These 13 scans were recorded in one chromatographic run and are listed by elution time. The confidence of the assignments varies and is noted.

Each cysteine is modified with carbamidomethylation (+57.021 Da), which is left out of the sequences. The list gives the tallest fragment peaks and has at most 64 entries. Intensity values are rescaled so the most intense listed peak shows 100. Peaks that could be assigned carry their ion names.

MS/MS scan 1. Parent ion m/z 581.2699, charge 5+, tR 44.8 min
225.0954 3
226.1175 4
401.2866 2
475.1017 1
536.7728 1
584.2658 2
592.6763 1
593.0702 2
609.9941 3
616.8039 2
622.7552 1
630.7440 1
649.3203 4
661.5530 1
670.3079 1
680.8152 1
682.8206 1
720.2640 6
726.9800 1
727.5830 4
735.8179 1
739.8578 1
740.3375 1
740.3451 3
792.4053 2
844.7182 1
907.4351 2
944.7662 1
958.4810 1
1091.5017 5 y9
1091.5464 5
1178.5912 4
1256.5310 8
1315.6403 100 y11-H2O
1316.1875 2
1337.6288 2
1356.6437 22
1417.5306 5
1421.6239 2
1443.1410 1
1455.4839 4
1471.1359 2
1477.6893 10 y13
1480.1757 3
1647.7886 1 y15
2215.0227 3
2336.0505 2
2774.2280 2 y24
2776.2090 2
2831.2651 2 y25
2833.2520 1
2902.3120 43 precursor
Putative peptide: AGDQELHICACGLSGNKPYCDGSHKK (60%)

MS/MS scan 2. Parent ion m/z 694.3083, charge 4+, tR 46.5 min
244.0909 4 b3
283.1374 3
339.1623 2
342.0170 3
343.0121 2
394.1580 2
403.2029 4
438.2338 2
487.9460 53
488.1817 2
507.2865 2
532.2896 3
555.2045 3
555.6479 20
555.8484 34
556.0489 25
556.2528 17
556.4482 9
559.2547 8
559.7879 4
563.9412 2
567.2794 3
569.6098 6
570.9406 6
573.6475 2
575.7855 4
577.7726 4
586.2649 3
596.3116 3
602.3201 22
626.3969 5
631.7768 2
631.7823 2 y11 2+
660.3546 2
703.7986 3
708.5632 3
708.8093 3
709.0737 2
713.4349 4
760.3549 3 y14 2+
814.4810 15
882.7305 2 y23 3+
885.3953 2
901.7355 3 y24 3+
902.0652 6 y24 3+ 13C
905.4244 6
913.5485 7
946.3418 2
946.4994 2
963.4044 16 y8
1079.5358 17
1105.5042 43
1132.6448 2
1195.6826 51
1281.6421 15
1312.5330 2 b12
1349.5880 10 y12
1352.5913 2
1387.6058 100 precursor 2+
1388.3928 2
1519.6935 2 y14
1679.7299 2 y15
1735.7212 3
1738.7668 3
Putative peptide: AGDQELHICACGLSGNKPYCDGSHK (90%)
PTMs: only the fixed ones; Formula: C113H176N36O40S3; Share of listed intensity explained: 25%; Bond coverage: 9 of 24; Taxon: Cuniculiplasma divulgatum; Residues whose order the peaks leave open: Q4-A10, G15-K17, P18-K25

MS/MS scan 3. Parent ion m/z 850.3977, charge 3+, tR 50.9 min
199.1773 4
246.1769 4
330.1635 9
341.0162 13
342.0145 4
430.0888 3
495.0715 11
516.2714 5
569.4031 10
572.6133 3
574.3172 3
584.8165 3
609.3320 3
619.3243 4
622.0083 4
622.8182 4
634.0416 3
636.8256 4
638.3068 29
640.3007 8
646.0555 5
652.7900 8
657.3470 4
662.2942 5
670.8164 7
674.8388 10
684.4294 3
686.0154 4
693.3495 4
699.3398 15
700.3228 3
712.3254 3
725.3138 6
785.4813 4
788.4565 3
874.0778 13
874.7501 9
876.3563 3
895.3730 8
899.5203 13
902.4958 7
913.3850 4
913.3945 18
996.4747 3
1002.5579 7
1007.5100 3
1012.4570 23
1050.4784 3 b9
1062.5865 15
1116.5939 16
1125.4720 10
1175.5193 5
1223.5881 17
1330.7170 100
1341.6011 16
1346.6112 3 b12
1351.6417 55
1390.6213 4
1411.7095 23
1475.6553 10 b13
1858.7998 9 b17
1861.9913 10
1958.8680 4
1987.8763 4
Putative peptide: SVEMHHESLPQAEPGDNVGFNVR (60%)

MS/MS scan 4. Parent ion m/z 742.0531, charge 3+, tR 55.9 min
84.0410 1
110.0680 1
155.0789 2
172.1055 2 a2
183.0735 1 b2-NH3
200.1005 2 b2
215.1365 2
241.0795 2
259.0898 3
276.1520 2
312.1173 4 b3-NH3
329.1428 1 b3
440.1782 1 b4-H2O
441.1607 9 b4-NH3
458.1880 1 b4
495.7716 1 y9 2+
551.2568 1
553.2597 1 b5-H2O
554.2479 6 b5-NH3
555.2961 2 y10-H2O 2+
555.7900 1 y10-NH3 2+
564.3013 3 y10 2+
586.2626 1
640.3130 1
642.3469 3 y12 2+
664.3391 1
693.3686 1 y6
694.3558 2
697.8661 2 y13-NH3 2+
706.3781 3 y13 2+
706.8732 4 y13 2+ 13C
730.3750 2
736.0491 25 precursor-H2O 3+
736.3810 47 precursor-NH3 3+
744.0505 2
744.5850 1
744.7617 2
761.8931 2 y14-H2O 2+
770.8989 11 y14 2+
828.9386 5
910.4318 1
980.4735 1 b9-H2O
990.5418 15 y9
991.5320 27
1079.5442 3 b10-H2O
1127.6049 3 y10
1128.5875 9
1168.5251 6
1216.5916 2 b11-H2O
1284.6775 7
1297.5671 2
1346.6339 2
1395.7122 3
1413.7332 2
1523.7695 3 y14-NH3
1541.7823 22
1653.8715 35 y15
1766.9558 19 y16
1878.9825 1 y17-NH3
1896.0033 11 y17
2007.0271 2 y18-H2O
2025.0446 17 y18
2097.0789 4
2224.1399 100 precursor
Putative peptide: QAEELLEQGVHPTVIANGYR (99%)
PTMs: none; Formula: C97H154N28O32; Share of listed intensity explained: 75%; Bond coverage: 10 of 19; Taxon: Cuniculiplasma divulgatum; Residues whose order the peaks leave open: Q1-A2, G9-V10, P12-V14, I15-R20

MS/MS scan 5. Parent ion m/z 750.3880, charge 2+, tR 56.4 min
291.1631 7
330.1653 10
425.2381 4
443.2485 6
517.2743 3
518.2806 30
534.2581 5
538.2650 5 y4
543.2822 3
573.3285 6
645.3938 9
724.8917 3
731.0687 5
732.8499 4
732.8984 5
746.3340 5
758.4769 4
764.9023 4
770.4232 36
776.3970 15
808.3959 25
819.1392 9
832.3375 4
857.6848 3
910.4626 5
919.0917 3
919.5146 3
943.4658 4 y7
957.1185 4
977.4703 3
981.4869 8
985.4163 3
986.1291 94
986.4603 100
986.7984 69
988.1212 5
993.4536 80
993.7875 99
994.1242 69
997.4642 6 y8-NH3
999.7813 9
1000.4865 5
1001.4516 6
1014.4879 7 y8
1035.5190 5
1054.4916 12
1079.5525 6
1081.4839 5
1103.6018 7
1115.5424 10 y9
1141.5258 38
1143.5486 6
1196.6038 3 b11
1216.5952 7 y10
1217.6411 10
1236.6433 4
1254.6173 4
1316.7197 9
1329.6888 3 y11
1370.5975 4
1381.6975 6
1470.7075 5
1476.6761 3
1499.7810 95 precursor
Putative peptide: VALTTAEYLAYER (90%)
PTMs: none; Formula: C68H106N16O22; Share of listed intensity explained: 14%; Bond coverage: 7 of 12; Taxon: Cuniculiplasma divulgatum; Residues whose order the peaks leave open: V1-A2, E7-L9, A10-Y11, E12-R13

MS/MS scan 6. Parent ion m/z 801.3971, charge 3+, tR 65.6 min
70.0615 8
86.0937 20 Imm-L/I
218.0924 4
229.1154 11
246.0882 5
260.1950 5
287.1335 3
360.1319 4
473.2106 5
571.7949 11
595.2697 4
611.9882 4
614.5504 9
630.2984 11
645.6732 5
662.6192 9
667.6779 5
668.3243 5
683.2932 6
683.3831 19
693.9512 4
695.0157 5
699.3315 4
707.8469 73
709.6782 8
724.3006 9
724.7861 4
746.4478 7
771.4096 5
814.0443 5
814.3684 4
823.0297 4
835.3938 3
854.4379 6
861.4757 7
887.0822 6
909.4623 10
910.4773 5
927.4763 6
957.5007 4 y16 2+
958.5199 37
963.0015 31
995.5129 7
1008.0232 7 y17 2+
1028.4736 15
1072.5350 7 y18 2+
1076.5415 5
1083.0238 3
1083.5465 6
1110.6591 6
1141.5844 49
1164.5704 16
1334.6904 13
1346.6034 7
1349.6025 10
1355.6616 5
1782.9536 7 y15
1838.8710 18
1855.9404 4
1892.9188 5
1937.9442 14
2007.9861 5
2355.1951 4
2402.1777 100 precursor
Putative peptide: SGNETMYLRPETAQGIFVNFK (60%)

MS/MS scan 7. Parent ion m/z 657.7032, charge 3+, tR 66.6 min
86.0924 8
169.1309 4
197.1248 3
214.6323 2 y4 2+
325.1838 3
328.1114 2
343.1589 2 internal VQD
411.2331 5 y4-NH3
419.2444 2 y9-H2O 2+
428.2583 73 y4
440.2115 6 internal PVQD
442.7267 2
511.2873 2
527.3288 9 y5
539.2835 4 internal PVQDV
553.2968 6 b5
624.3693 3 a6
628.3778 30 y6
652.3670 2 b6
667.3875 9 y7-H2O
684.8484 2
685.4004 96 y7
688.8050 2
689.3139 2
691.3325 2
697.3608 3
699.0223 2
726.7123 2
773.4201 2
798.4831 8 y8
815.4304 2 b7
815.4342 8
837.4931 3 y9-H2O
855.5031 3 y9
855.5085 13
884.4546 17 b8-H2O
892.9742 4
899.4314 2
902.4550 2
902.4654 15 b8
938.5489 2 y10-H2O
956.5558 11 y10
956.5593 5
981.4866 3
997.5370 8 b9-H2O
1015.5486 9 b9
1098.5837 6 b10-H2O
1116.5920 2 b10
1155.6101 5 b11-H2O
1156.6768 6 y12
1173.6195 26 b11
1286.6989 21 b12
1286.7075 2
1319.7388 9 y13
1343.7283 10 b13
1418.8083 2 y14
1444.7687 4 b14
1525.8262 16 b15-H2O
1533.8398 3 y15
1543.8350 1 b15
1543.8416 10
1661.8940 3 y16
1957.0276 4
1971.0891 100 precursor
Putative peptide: LPVQDVYSITGIGTVPVGR (99%)
PTMs: none; Formula: C89H147N23O27; Share of listed intensity explained: 86%; Bond coverage: 13 of 18; Taxon: Cuniculiplasma divulgatum; Residues whose order the peaks leave open: L1-V3, P16-R19

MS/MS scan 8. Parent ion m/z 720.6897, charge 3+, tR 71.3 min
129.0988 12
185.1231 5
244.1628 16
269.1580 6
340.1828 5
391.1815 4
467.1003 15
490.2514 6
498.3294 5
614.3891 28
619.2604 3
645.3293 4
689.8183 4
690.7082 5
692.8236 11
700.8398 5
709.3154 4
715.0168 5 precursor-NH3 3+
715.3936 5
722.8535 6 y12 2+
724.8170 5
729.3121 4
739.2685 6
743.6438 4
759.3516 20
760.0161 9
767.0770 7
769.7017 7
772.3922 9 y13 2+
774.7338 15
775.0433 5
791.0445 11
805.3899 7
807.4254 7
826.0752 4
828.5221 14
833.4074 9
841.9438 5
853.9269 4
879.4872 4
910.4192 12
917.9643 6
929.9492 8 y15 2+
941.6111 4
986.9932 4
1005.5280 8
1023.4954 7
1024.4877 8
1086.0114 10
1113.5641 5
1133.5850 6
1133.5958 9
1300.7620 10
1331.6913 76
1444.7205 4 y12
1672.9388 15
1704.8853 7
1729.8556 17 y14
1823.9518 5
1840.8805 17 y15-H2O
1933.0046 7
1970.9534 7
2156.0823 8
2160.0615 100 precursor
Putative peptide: TSLEWVDQELENLKNEGR (60%)

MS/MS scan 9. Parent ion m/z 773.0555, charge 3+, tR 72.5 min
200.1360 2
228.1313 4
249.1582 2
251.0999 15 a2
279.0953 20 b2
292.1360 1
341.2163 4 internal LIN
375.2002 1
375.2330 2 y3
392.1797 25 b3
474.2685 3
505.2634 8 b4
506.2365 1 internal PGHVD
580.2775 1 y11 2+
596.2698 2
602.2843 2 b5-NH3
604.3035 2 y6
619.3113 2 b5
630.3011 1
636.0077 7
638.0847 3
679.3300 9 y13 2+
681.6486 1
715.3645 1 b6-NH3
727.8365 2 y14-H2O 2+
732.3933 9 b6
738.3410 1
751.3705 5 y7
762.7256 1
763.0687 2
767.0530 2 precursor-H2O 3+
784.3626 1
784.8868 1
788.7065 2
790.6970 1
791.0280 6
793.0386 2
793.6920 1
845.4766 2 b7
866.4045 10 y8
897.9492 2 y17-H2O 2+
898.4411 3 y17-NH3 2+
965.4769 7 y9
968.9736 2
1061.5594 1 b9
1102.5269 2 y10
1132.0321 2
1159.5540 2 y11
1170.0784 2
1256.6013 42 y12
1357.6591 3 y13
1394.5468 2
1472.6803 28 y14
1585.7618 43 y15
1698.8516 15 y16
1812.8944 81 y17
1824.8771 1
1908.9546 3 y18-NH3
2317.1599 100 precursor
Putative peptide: DYLINLIDTPGHVDFGGDVTR (99%)
PTMs: none; Formula: C103H157N27O34; Share of listed intensity explained: 90%; Bond coverage: 15 of 20; Taxon: Cuniculiplasma divulgatum; Residues whose order the peaks leave open: D1-Y2, G16-D18, V19-R21

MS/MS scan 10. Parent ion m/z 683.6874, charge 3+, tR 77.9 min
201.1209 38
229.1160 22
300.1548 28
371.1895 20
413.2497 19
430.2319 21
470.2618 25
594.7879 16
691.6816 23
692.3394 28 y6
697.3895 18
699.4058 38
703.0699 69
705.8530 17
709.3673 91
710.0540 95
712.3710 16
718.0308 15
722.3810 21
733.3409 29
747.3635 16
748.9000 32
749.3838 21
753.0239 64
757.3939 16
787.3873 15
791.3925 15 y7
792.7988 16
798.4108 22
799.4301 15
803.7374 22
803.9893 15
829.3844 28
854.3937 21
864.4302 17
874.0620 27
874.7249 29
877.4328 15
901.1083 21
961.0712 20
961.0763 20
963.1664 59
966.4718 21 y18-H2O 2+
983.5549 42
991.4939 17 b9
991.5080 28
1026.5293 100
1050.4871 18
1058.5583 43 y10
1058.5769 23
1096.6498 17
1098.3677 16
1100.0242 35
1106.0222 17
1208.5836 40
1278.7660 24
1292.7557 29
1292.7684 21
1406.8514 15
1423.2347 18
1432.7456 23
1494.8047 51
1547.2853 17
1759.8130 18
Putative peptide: VLMQDFTGVPAVVDLASMR (60%)

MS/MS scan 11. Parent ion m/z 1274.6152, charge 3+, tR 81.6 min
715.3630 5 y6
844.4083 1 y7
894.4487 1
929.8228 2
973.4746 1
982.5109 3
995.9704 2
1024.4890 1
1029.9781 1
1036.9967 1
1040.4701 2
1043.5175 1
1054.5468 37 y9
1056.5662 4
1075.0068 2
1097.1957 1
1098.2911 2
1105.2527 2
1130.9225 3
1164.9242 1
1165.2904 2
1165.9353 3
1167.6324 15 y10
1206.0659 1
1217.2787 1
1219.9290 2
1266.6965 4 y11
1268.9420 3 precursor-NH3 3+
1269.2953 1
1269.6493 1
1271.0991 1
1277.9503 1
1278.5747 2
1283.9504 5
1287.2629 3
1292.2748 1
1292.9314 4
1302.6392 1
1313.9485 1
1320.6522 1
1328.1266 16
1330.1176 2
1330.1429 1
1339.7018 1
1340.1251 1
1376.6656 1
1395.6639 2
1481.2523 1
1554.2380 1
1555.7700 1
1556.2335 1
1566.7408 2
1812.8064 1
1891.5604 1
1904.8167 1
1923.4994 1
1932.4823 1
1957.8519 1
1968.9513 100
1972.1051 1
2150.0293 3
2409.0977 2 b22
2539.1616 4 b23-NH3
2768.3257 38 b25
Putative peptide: NAQVLSVANNEAQLMDSETYETFVLPLEPDQIDK (60%)

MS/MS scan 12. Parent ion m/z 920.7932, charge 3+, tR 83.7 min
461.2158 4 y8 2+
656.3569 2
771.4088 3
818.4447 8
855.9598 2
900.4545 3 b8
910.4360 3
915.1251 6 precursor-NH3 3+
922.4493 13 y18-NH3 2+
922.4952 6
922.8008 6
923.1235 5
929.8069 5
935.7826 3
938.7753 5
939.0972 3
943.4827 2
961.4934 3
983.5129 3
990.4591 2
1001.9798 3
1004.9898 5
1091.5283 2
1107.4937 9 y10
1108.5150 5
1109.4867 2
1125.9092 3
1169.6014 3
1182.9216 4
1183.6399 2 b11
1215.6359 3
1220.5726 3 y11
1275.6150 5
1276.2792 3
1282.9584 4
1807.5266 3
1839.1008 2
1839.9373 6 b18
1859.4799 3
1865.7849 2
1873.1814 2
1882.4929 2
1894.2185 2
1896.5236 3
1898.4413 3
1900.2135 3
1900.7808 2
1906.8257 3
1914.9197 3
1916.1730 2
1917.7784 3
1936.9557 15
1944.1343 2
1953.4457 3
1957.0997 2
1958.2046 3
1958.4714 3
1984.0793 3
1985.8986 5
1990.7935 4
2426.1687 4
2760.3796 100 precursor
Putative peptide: QIDPFEAVGIIAAQSIGEPGTQMTMR (60%)

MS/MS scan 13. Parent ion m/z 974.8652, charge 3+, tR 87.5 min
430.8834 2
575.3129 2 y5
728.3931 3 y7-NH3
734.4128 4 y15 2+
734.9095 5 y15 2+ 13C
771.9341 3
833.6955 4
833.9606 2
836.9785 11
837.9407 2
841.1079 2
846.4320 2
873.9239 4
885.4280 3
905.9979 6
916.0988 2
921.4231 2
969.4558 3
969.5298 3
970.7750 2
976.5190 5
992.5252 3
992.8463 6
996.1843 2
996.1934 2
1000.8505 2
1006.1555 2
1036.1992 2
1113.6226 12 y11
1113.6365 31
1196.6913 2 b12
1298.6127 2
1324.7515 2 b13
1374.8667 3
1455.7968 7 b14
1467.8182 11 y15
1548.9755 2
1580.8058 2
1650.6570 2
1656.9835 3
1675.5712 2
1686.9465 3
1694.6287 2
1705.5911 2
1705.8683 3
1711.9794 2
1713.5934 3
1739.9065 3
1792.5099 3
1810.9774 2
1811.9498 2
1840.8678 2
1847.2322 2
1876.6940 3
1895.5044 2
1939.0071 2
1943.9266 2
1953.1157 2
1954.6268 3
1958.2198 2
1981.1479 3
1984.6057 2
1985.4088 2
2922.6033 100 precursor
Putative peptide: ALNGIDSLLSIVQMPSGIPVATVAINNSK (60%)

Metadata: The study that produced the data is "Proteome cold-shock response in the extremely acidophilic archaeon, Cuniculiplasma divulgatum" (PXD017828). Taxon: Cuniculiplasma divulgatum. Sample conditions: strain: S5 (JCM 30642T); material: cells; medium: modified DSMZ medium 88. Peptides were generated by digestion with trypsin.